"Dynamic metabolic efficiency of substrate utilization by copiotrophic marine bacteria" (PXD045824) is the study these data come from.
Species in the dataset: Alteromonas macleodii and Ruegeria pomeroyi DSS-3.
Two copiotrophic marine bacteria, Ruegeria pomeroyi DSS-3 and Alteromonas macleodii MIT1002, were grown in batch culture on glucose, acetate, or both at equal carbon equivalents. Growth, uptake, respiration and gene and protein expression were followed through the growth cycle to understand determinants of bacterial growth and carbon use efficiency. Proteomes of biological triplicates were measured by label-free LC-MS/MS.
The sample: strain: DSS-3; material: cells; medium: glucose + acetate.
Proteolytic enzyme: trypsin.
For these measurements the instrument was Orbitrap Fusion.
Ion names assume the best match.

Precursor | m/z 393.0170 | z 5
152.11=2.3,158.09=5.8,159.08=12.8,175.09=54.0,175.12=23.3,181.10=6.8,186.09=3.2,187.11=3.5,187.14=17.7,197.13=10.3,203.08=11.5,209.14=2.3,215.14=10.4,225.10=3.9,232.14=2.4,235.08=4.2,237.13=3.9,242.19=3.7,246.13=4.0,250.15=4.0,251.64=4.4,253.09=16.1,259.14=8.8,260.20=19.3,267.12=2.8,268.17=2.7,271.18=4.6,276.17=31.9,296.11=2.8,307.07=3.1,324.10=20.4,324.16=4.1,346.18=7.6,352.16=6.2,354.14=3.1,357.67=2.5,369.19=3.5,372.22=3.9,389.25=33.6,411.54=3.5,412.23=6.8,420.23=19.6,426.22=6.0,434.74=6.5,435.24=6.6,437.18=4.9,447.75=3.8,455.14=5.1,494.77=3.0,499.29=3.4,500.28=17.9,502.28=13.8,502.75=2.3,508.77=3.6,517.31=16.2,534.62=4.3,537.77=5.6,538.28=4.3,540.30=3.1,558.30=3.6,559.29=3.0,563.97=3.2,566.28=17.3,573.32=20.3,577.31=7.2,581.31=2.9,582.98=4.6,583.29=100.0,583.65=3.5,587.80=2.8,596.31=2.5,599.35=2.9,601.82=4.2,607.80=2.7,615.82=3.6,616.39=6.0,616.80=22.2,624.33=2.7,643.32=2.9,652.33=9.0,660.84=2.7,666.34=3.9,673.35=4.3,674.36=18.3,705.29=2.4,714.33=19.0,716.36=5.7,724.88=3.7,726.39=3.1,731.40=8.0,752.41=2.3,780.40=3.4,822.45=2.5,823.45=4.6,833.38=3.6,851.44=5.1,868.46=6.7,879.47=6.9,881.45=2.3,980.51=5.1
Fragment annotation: 175.12 is y1 +R | 276.17 is y2 +T | 389.25 is y3 +I | 517.31 is y4 +Q | 731.40 is y6 +DV | 868.46 is y7 +H | 434.74 is y7++ | 596.31 is y10++ +SHV | 660.84 is y11++ +E | 724.88 is y12++ +K | 540.30 is y14+++ +GL | 563.97 is y15+++ +A | 582.98 is y16+++ +G | 215.14 is b2 +IT | 673.35 is b13++ | 158.09 is y1-NH3 | 259.14 is y2-NH3 | 372.22 is y3-NH3 | 499.29 is y4-H2O | 500.28 is y4-NH3 | 250.15 is y4-H2O++ | 599.35 is y5-NH3 | 851.44 is y7-NH3 | 426.22 is y7-NH3++ | 587.80 is y10-NH3++ | 197.13 is b2-H2O | 187.14 is a2 | 186.09 is internal GAG | 352.16 is internal VHD | 354.14 is internal ESH | 435.24 is y7++ M+1
Putative peptide: ITGAGLKESHVHDVQITR 99%
Modifications: none
Molecular formula: C84H141N27O27
Intensity explained: 31%
Bond coverage: 13 of 17
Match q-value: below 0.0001
Protein match: Inosine-5'-monophosphate dehydrogenase (guaB, Q5LRT5)
Taxon: Ruegeria pomeroyi
Observed mass: 1960.049 Da
Order not fixed by the main ion series: I1-T2, G5-L6, S9-V11